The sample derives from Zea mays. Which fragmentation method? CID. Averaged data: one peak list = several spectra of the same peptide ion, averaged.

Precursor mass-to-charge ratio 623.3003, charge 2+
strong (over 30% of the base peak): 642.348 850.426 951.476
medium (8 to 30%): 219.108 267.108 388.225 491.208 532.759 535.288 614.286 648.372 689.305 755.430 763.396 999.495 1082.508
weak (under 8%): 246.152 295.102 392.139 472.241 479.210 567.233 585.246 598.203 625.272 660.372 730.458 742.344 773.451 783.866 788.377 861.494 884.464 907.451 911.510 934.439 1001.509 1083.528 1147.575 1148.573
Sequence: YMTSDLFAAAR
ID confidence: very high
Alternatives: none found
Monoisotopic mass: 1244.5860 Da
Stretches of unproven order: A10-R11
Fragment annotation: 219.108 (internal-FA) | 246.152 (y2) | 267.108 (a2) | 295.102 (b2) | 388.225 (y4) | 532.759 (y10-H2O²⁺) | 535.288 (y5) | 598.203 (b5) | 614.286 (prec-H2O²⁺) | 648.372 (y6) | 763.396 (y7) | 850.426 (y8) | 934.439 (y9-NH3) | 951.476 (y9) | 1082.508 (y10) | 1083.528 (y10+i)